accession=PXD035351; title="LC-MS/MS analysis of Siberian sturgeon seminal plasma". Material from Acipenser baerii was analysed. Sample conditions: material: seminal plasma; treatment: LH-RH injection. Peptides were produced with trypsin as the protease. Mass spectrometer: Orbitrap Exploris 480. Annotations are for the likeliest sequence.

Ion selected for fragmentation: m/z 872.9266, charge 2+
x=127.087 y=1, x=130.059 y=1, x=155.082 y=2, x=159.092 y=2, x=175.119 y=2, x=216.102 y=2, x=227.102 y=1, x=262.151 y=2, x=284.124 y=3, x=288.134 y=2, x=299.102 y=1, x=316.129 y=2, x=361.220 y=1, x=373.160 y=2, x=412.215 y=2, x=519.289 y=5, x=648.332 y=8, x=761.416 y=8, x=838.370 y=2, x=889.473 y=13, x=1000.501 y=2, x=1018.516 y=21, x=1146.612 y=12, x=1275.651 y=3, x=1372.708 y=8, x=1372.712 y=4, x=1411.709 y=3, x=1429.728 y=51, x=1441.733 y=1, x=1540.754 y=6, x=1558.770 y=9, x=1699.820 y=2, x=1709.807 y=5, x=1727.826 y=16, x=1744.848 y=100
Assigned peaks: 127.087 = internal GP-CO; 155.082 = internal GP; 159.092 = immonium W; 175.119 = y(1); 227.102 = internal PE; 262.151 = y(2); 284.124 = internal EGP; 288.134 = a(2); 316.129 = b(2); 361.220 = y(3); 519.289 = y(5); 648.332 = y(6); 761.416 = y(7); 838.370 = b(7)-H2O; 889.473 = y(8); 1000.501 = y(9)-H2O; 1018.516 = y(9); 1146.612 = y(10); 1275.651 = y(11); 1372.708 = y(12); 1411.709 = y(13)-H2O; 1429.728 = y(13); 1540.754 = y(14)-H2O; 1558.770 = y(14); 1744.848 = precursor
Peptide call: WEGPEKEQIESAVSR (confidence 0.99)
Molecular formula: C75H117N21O27
Calculated monoisotopic mass: 1743.8428 Da
Error: -2.4 ppm
Intensity explained: 88%
Cleavages seen: 13 of 14
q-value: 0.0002
Precursor neutral mass: 1743.839 Da